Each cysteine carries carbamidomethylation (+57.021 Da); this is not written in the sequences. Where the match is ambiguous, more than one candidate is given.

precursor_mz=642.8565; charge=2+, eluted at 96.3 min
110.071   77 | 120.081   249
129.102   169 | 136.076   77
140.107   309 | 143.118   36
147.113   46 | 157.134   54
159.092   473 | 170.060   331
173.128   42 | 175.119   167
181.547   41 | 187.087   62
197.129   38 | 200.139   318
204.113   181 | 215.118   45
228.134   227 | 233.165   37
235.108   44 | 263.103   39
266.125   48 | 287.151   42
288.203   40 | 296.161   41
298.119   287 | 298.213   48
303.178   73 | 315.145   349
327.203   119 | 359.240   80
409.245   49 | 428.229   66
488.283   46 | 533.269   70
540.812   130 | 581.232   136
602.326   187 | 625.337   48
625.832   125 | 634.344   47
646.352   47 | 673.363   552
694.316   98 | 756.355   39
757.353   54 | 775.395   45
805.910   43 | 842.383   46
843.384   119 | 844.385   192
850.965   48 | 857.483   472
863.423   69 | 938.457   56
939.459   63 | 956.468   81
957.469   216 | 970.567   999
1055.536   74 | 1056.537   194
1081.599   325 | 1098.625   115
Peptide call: WQLK[Propionyl]ANEALR
Estimated probability: 90%
Other contenders: none found
Chemical formula: C58H93N17O16 | Theoretical neutral mass: 1283.6986 Da | Error: -0.1 ppm | Explained intensity: 49% | Source protein: Plectin (PLEC, Q15149) | Position in protein: 1771-1780 | Order not fixed by the main ion series: none
Fragment matches:
175.12	y1
288.20	y2
359.24	y3
488.28	y4
602.33	y5
673.36	y6
857.48	y7
970.57	y8
1098.63	y9
315.15	b2
428.23	b3
1081.60	y9-NH3
540.81	y9-H2O^2+
298.12	b2-NH3
287.15	a2
634.34	parent-NH3^2+
298.21	internal-LK[Propionyl]
159.09	imm. W

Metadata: The study's record names Escherichia coli and Homo sapiens. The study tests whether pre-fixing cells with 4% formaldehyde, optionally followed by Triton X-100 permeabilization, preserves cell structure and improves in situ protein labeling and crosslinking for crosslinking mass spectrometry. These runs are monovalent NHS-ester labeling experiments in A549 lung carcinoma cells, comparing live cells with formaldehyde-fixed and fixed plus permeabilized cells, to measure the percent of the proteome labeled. Conditions of this sample: strain: A549; material: cells; treatment: 4% formaldehyde fixation; dose: 1 mM labeling reagent; time: 30 min labeling; medium: Ham's F-12K with 10% FBS. Proteolytic enzyme: trypsin. Run on Orbitrap Eclipse, fragmented with HCD.